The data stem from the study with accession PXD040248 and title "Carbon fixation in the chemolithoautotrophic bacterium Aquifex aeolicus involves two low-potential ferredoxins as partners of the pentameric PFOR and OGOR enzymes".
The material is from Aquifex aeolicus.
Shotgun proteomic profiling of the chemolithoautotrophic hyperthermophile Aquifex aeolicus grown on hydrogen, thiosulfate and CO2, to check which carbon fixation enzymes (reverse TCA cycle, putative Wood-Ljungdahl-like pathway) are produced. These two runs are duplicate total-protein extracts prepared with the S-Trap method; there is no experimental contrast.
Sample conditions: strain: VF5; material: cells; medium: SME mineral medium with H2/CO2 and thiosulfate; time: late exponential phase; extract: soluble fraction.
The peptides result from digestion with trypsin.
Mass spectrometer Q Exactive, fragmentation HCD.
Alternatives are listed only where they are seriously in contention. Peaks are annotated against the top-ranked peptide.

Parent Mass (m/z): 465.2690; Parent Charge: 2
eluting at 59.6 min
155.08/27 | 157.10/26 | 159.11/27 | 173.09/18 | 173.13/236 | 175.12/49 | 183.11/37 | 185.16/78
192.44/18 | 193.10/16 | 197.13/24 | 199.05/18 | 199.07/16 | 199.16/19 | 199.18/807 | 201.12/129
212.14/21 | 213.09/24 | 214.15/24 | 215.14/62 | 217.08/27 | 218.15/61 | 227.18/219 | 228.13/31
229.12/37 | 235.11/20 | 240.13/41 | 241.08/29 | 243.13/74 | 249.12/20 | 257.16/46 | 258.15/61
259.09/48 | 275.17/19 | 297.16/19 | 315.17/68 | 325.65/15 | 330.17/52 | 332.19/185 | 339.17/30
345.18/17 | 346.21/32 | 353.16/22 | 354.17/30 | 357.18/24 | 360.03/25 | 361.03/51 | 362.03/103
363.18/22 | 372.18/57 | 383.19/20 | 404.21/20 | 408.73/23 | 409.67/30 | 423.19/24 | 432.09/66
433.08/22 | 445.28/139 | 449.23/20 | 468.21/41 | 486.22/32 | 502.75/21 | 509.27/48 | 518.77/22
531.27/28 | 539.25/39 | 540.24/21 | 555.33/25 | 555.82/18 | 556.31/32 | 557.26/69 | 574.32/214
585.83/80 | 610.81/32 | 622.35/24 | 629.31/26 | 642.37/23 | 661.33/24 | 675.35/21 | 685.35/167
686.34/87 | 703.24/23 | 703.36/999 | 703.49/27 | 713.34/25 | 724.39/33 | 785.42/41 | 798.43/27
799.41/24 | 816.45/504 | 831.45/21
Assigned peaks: 218.15 y2 +AK; 332.19 y3 +N; 445.28 y4 +L; 574.32 y5 +E; 703.36 y6 +E; 816.45 y7 +L; 408.73 y7^2; 227.18 b2 +IL; 201.12 y2-NH3; 315.17 y3-NH3; 556.31 y5-H2O; 685.35 y6-H2O; 686.34 y6-NH3; 798.43 y7-H2O; 199.18 a2; 215.14 internal LE-CO; 228.13 internal LN; 241.08 internal EE-H2O; 243.13 internal LE; 259.09 internal EE; 339.17 internal ELN-H2O; 354.17 internal LEE-H2O; 357.18 internal ELN; 372.18 internal LEE; 486.22 internal EELN
Assignment: ILEELNAK - 99%
Elemental formula: C41H72N10O14
Precursor error: +0.5 ppm
Matched intensity: 64%
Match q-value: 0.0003
Protein: Ferredoxin oxidoreductase gamma subunit (forG2, O67231)
Protein positions: 116-123
Precursor neutral mass: 928.523 Da